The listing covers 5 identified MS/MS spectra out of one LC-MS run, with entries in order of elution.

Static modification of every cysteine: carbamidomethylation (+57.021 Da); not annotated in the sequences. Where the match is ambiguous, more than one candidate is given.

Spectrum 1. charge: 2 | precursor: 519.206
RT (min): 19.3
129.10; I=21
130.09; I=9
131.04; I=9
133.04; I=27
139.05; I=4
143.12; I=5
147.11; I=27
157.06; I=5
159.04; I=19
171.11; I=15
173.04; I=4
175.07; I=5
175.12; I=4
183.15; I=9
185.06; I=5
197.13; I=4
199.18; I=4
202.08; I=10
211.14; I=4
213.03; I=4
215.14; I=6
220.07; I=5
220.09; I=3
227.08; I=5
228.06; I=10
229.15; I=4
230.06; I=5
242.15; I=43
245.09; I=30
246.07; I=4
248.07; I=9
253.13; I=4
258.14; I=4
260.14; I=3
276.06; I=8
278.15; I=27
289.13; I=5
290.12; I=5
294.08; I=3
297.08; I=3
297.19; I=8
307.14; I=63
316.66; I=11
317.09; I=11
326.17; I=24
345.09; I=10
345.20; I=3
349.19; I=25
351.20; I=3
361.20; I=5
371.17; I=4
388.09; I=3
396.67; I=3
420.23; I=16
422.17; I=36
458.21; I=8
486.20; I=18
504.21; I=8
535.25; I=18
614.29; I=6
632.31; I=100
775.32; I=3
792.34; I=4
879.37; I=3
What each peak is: 129.10 y1-H2O | 130.09 y1-NH3 | 131.04 a1 | 133.04 C(cam) immonium | 147.11 y1 | 159.04 b1 | 183.15 internal PL-CO | 211.14 internal PL | 220.07 internal SC-CO | 228.06 b2-H2O | 230.06 internal SC-H2O | 246.07 b2 | 248.07 internal SC | 276.06 internal DC | 289.13 y2-H2O | 290.12 y2-NH3 | 307.14 y2 | 316.66 y5^2+ | 326.17 internal PLD | 371.17 internal CPL | 388.09 b3-H2O | 396.67 y6^2+ | 422.17 y3 | 458.21 internal SCPL | 486.20 internal CPLD | 535.25 y4 | 614.29 y5-H2O | 632.31 y5 | 775.32 y6-NH3 | 792.34 y6 | 879.37 y7
Call: (carb)-DSCPLDCK 0.99

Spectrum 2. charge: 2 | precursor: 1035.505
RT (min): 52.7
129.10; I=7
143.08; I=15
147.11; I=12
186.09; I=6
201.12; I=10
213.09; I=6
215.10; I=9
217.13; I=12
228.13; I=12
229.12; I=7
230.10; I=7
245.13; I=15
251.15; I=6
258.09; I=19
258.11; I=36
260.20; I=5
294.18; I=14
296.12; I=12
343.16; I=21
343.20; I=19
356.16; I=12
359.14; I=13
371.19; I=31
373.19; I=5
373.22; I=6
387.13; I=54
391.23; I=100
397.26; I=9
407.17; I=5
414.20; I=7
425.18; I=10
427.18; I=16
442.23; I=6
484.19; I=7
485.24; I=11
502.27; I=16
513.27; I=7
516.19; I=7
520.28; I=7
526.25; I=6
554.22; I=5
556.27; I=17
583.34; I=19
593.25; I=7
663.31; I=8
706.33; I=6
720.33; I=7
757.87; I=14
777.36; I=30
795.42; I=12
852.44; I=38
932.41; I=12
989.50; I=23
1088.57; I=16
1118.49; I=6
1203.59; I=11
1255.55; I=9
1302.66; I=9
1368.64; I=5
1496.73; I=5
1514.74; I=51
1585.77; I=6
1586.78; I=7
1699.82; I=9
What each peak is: 129.10 y1-H2O | 143.08 b1 | 147.11 y1 | 186.09 internal NA | 201.12 internal DI-CO | 213.09 internal PD | 215.10 internal DV | 228.13 internal IN | 229.12 internal DI | 251.15 internal HL | 258.11 b2 | 260.20 y2 | 343.16 internal DIN | 343.20 a3 | 371.19 b3 | 397.26 y3 | 407.17 internal HGPD | 414.20 internal DINA | 427.18 internal PDVD | 485.24 b4 | 526.25 internal PDVDV | 556.27 b5 | 583.34 y4 | 663.31 internal PDVDVH | 757.87 y13^2+ | 795.42 y6 | 852.44 y7 | 989.50 y8 | 1088.57 y9 | 1203.59 y10 | 1302.66 y11 | 1496.73 y13-H2O | 1514.74 y13 | 1585.77 y14 | 1586.78 y14 iso1 | 1699.82 y15
Call: (carb)-VDINAPDVDVHGPDWHLK 0.99

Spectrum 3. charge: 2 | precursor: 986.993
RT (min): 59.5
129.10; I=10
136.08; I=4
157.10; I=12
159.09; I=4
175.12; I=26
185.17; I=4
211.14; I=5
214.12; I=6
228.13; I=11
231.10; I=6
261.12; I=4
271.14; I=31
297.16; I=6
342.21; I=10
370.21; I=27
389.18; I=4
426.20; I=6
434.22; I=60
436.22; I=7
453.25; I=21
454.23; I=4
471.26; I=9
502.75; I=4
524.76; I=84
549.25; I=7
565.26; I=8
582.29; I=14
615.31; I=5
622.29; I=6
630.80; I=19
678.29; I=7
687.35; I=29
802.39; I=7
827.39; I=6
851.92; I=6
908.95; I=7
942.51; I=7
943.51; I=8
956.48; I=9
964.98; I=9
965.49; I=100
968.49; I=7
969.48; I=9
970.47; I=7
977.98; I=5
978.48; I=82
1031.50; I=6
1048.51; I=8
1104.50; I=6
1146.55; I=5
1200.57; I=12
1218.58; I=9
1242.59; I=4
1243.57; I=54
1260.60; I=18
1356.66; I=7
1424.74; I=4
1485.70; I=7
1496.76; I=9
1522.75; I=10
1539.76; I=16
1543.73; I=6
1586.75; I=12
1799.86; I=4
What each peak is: 129.10 a1 | 157.10 b1 | 175.12 y1 | 211.14 internal IP | 214.12 internal NV | 231.10 internal TE | 271.14 b2 | 342.21 a3 | 370.21 b3 | 434.22 y3 | 453.25 b4-H2O | 454.23 b4-NH3 | 471.26 b4 | 524.76 y8^2+ | 549.25 y4 | 622.29 y10-NH3^2+ | 630.80 y10^2+ | 678.29 y5 | 687.35 y11^2+ | 802.39 y13^2+ | 851.92 y14^2+ | 908.95 y15^2+ | 977.98 p-H2O^2+ | 978.48 p-NH3^2+ | 1031.50 y8-NH3 | 1048.51 y8 | 1242.59 y10-H2O | 1243.57 y10-NH3 | 1260.60 y10 | 1356.66 y11-NH3 | 1424.74 b12 | 1485.70 y12-NH3 | 1522.75 b13-NH3 | 1539.76 b13 | 1586.75 y13-NH3 | 1799.86 y15-NH3
Call: (carb)-INVTEIPDTLREDQMR 0.99

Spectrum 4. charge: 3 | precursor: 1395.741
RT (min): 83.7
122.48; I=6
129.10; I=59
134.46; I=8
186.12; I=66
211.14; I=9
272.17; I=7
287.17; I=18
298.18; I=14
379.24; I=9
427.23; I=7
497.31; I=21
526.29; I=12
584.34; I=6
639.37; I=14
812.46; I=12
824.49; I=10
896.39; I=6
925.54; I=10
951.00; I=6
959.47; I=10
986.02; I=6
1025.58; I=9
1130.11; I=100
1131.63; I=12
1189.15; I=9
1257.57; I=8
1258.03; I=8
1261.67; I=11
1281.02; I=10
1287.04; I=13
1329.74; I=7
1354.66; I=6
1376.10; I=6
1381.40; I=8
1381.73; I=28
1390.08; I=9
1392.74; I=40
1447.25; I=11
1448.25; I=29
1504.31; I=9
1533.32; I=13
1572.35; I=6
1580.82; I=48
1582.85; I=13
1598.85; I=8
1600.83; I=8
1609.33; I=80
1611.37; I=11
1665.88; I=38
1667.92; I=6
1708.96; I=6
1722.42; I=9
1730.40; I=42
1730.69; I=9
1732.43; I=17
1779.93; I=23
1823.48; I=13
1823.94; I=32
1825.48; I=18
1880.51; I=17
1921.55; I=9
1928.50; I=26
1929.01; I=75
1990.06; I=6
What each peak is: 186.12 internal GK | 211.14 internal PL | 272.17 y2 | 298.18 internal PLS | 427.23 b4 | 526.29 internal PLSVE | 639.37 internal PLSVEL | 1130.11 y20^2+ | 1261.67 y11-H2O | 1381.73 y25^2+ | 1390.08 p-NH3^3+ | 1392.74 y12 | 1447.25 y26^2+ | 1580.82 y29^2+ | 1600.83 y30-NH3^2+ | 1609.33 y30^2+ | 1665.88 y31^2+ | 1730.40 y32^2+ | 1779.93 y33^2+ | 1928.50 y36^2+ | 1929.01 y36^2+ iso1
Call: (carb)-TGKPLSVELGPGIMGAIFDGIQRPLSDISSQTQSIYIPR 0.90

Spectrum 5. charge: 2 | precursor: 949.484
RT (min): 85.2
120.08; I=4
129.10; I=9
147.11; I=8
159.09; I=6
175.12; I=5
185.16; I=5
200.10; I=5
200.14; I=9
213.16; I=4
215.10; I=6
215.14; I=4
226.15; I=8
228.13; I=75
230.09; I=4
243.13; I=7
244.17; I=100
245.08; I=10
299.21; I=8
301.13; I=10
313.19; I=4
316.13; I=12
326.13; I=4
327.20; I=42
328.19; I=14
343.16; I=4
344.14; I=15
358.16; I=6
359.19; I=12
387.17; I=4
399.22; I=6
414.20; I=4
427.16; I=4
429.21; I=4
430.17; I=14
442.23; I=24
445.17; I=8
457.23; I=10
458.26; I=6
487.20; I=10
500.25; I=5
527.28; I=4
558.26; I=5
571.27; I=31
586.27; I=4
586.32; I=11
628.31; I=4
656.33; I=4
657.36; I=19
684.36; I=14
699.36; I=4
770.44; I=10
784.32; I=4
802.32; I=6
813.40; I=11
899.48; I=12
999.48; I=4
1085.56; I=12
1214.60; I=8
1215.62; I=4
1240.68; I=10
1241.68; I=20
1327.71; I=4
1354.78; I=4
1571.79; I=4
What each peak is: 129.10 y1-H2O | 147.11 y1 | 159.09 W immonium | 185.16 internal LV-CO | 200.10 internal AQ | 200.14 a2 | 213.16 internal LV | 215.10 internal VD | 215.14 internal EL-CO | 226.15 y2-H2O | 228.13 b2 | 243.13 internal EL | 244.17 y2 | 245.08 internal DE | 299.21 a3 | 313.19 internal IAQ | 316.13 internal EW | 326.13 internal VDE-H2O | 327.20 b3 | 328.19 internal LVD | 343.16 internal QVD | 344.14 internal VDE | 358.16 internal DEL | 359.19 y3 | 414.20 internal AQVD | 427.16 internal EWE-H2O | 429.21 internal LEW | 442.23 b4 | 445.17 internal EWE | 457.23 internal LVDE | 458.26 y4 | 487.20 internal DELE | 500.25 internal WEIA | 558.26 internal ELEW | 571.27 b5 | 586.32 y5 | 657.36 y6 | 684.36 b6 | 770.44 y7 | 813.40 b7 | 899.48 y8 | 999.48 b8 | 1085.56 y9 | 1214.60 y10
Call: (carb)-ALVDELEWEIAQVDPK 0.99

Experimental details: Origin (species): Homo sapiens. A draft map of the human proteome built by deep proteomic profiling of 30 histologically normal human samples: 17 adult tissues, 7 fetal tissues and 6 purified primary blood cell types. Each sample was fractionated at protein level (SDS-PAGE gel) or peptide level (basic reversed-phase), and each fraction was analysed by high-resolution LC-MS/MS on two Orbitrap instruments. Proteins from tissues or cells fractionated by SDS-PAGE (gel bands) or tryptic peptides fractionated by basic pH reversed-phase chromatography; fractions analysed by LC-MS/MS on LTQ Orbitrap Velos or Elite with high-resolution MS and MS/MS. Digested with trypsin. The spectra were recorded with HCD fragmentation.